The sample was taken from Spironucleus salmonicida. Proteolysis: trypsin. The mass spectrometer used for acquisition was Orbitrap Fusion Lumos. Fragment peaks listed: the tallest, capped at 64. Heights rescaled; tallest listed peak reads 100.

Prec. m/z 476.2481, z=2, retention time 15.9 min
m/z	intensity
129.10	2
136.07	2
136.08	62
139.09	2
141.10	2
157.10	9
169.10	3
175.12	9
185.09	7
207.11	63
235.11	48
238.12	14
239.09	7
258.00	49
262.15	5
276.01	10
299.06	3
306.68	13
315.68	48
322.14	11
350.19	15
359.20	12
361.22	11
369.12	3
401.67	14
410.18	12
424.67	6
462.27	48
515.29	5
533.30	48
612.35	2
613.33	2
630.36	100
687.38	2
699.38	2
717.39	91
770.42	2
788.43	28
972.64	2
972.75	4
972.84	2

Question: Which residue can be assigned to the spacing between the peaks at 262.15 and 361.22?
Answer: Spacing 99.07 -> valine (V), residue mass 99.07.

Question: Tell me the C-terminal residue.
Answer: Arginine, written R.

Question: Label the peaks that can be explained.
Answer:
175.12  y1
262.15  y2
361.22  y3
462.27  y4
533.30  y5
630.36  y6
315.68  y6++
717.39  y7
359.20  y7++
788.43  y8
235.11  b2
322.14  b3
515.29  y5-H2O
612.35  y6-H2O
613.33  y6-NH3
306.68  y6-H2O++
699.38  y7-H2O
350.19  y7-H2O++
770.42  y8-H2O
207.11  a2
141.10  int(PA-CO)
157.10  int(SP-CO)
169.10  int(PA)
185.09  int(SP)
136.08  immonium Y

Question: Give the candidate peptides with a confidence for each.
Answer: YASPATVSR (prob. 0.99)

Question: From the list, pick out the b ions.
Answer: b2 and b3.

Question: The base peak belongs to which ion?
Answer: m/z 630.36 is identified as y6, representing the last 6 residues (PATVSR), charge 1+.

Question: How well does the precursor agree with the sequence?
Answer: Error in ppm: -0.5 (calculated m/z 476.2483).